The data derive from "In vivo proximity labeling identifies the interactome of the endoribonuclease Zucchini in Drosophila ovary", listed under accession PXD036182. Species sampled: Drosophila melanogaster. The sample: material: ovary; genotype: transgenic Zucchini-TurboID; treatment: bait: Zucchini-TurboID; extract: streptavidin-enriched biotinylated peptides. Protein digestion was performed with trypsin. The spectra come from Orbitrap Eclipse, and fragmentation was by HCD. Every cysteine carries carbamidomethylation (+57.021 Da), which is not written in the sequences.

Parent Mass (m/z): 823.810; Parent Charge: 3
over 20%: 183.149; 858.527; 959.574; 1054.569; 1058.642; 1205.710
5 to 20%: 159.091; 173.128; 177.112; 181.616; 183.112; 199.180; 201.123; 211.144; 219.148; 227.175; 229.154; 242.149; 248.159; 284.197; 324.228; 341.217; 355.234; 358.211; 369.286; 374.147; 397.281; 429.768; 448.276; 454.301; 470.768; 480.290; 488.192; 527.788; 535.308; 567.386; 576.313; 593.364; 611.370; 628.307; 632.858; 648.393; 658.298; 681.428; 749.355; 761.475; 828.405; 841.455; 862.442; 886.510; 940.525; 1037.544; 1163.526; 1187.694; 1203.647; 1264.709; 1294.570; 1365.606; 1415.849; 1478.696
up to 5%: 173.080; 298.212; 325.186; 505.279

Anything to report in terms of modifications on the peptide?
None.

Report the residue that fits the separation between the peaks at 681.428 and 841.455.
The gap comes to 160.027. The residue that fits is cysteine (C) with carbamidomethylation, residue mass 160.031.

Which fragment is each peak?
mz,ion
248.159,y2
448.276,y4
535.308,y5
648.393,y6
761.475,y7
858.527,y8
429.768,y8²⁺
959.574,y9
480.290,y9²⁺
1058.642,y10
1205.710,y11
1415.849,y13
227.175,b2
284.197,b3
397.281,b4
454.301,b5
567.386,b6
681.428,b7
841.455,b8
940.525,b9
1054.569,b10
1264.709,b12
1187.694,y11-H2O
1037.544,b10-NH3
199.180,a2
369.286,a4
173.128,internal-VT-CO
183.112,internal-VT-H2O
183.149,internal-PL-CO
201.123,internal-VT
211.144,internal-PL
324.228,internal-PLL
325.186,internal-NPL
341.217,internal-LGIG
358.211,internal-PLF
374.147,internal-NCV
488.192,internal-NCVN

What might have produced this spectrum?
#1 LLGIGLNCVNPLFVTPLLSSLTK, probability 99%

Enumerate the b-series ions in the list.
b2, b3, b4, b5, b6, b7, b8, b9, b10 and b12.